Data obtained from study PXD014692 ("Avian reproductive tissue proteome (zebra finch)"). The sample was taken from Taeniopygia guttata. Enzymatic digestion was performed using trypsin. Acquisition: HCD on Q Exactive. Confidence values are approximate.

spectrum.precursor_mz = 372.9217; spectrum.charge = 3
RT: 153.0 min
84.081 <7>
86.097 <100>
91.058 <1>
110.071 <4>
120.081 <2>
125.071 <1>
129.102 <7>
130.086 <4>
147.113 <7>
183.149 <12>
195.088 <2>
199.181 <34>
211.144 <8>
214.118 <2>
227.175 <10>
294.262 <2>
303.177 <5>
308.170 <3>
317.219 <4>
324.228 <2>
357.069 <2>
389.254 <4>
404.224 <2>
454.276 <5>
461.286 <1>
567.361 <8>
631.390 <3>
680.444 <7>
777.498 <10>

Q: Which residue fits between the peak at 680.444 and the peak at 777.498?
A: A gap of 97.054 fits proline (P), residue mass 97.053.

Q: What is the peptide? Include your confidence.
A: LLLPLLHGLK - 0.99

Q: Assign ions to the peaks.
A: 84.08 -> immonium K-NH3 | 86.10 -> immonium L/I | 110.07 -> immonium H | 129.10 -> y1-H2O | 130.09 -> y1-NH3 | 147.11 -> y1 | 183.15 -> LP-CO internal | 195.09 -> HG internal | 199.18 -> a2 | 211.14 -> LP internal | 227.18 -> b2 | 308.17 -> LHG internal | 317.22 -> y3 | 324.23 -> LLP internal | 389.25 -> y7^2 | 454.28 -> y4 | 461.29 -> PLLH internal | 567.36 -> y5 | 631.39 -> PLLHGL internal | 680.44 -> y6 | 777.50 -> y7

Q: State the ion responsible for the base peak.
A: The peak at m/z 86.097 is the ion immonium L/I, which here means the immonium ion of leucine or isoleucine.

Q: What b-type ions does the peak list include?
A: b2.